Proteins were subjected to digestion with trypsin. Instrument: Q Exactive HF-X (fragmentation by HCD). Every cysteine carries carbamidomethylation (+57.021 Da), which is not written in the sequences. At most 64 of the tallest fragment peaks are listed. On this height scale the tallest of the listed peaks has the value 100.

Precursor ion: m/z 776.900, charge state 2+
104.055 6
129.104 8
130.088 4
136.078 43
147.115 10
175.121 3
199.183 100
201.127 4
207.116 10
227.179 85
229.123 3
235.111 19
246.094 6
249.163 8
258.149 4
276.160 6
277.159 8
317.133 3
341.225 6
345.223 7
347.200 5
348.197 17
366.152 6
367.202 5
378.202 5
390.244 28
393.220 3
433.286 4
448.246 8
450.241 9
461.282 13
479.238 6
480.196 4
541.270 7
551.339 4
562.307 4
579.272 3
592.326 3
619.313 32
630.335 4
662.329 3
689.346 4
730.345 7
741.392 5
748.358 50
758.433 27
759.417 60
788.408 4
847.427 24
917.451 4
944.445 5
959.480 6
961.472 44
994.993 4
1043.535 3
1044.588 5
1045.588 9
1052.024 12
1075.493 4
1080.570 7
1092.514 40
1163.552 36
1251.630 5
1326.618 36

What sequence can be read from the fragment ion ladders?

From precursor m/z 776.900 and charge 2+, the neutral mass comes to 1551.785 Da.

y-ion ladder, read starting at the C-terminus, from H2O plus a proton (19.018):
y1 147.115: +128.097 = K
y2 276.160: +129.045 = E
y3 347.200: +71.040 = A
y4 448.246: +101.046 = T
y6 619.313: +171.067 = a gap (could be G + N, in either order)
y7 748.358: +129.045 = E
y8 847.427: +99.069 = V
y9 961.472: +114.045 = N
y10 1092.514: +131.042 = M
y11 1163.552: +71.038 = A
y12 1326.618: +163.066 = Y
Gap from the last y ion to MH+: 226.17 = tentatively L/I + L/I

b ladder, read from the N-terminal end, beginning with a proton (1.007):
b2 227.179: +226.172 = tentatively L/I + L/I
b3 390.244: +163.065 = Y
b4 461.282: +71.038 = A
b5 592.326: +131.044 = M

From these steps alone: [226.172 Da]YAMNVE[171.067 Da]TAEK.

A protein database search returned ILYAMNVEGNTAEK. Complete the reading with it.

226.172 = IL (calculated 226.168)
171.067 = GN (calculated 171.064)
Peptide mass: 1551.760 Da (calculated).

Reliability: 99%
What each peak is:
104.055 immonium M
129.104 y1-H2O
130.088 y1-NH3
136.078 immonium Y
147.115 y1
199.183 a2
201.127 internal VE-CO
207.116 internal YA-CO
227.179 b2
229.123 internal VE
235.111 internal YA
246.094 internal MN
249.163 internal LY-CO
258.149 y2-H2O
276.160 y2
277.159 internal LY
317.133 internal AMN
347.200 y3
348.197 internal LYA
366.152 internal YAM
390.244 b3
433.286 a4
448.246 y4
461.282 b4
479.238 internal LYAM
480.196 internal YAMN
592.326 b5
619.313 y6
689.346 b6-NH3
730.345 y7-H2O
748.358 y7
788.408 b7-NH3
847.427 y8
917.451 b8-NH3
944.445 y9-NH3
961.472 y9
1075.493 y10-NH3
1092.514 y10
1163.552 y11
1326.618 y12